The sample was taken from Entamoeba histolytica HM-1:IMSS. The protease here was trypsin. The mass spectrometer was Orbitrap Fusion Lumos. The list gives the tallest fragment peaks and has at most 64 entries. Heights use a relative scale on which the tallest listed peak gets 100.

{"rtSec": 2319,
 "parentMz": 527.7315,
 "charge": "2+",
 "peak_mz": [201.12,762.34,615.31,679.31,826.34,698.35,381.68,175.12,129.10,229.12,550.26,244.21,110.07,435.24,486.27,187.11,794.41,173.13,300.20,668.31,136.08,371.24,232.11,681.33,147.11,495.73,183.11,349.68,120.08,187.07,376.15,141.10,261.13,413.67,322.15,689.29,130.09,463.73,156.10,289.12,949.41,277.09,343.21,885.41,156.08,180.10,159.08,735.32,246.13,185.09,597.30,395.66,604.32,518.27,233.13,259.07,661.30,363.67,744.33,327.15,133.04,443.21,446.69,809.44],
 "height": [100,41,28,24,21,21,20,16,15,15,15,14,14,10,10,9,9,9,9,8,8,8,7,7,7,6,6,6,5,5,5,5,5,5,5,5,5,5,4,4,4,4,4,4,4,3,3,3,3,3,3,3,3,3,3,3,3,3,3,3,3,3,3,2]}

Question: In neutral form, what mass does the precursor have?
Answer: The neutral mass is 1053.448 Da, from (m/z − 1.00728) × 2.

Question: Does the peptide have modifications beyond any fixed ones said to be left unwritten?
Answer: Reportable modification: yes; oxidation on M3 and oxidation on M7.

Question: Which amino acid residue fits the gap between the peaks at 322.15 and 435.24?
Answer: A residue mass of 113.08, that of leucine or isoleucine (L/I), matches the observed gap of 113.09.

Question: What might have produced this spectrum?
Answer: DIM[Oxidation]EDIM[Oxidation]R (near certain, 99%)

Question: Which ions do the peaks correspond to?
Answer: 175.12 (y1), 322.15 (y2), 435.24 (y3), 550.26 (y4), 679.31 (y5), 826.34 (y6), 413.67 (y6++), 229.12 (b2), 376.15 (b3), 371.24 (y3-CH4SO), 486.27 (y4-CH4SO), 615.31 (y5-CH4SO), 661.30 (y5-H2O), 762.34 (y6-CH4SO), 381.68 (y6-CH4SO++), 201.12 (a2), 495.73 (p-CH4SO++)